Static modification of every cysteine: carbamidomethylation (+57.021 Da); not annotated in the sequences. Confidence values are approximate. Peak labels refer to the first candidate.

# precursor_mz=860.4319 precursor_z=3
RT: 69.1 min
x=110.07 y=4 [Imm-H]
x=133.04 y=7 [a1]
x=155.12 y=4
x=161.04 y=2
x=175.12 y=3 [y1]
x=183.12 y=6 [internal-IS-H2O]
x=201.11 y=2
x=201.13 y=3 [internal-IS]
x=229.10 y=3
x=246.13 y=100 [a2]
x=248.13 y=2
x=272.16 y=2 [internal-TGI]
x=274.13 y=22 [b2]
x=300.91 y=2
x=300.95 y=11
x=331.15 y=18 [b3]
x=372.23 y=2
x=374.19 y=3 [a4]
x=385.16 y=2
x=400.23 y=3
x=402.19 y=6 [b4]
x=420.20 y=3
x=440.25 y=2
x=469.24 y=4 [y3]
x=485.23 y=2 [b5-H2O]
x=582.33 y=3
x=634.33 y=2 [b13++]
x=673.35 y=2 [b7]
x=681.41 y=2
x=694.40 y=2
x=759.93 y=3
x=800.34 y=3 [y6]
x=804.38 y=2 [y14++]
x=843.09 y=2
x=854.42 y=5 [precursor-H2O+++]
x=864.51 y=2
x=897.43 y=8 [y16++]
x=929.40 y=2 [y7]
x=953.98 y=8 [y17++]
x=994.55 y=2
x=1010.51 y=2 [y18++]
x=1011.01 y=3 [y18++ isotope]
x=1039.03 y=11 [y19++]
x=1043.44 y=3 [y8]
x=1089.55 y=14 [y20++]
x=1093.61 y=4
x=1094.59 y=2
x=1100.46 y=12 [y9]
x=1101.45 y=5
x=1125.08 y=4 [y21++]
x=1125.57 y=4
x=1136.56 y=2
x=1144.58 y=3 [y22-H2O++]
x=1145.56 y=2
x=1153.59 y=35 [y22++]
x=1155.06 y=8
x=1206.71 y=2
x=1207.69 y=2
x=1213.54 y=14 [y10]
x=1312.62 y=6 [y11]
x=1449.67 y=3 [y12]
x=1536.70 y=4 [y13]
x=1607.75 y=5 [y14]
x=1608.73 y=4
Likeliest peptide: CIGATGIISVASHVLGNEMAEMYR
Confidence: near certain
Also possible: -
Monoisotopic mass: 2578.2342 Da; Mass error: +15.4 ppm; From protein: 4-hydroxy-tetrahydrodipicolinate synthase (dapA, A0AAW8R7C0); Location: 199-222; Organism: Carnobacterium divergens; Precursor neutral mass: 2578.274 Da; Order taken from the database: C1-I2, S9-V10, M19-E21, M22-Y23

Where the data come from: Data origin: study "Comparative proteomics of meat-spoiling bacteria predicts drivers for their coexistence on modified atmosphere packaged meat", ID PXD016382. Experimental condition: material: bacterial cells; medium: meat simulation medium; time: exponential growth phase. The proteins underwent trypsin digestion. Fragment spectra were generated by HCD and measured on Q Exactive HF-X.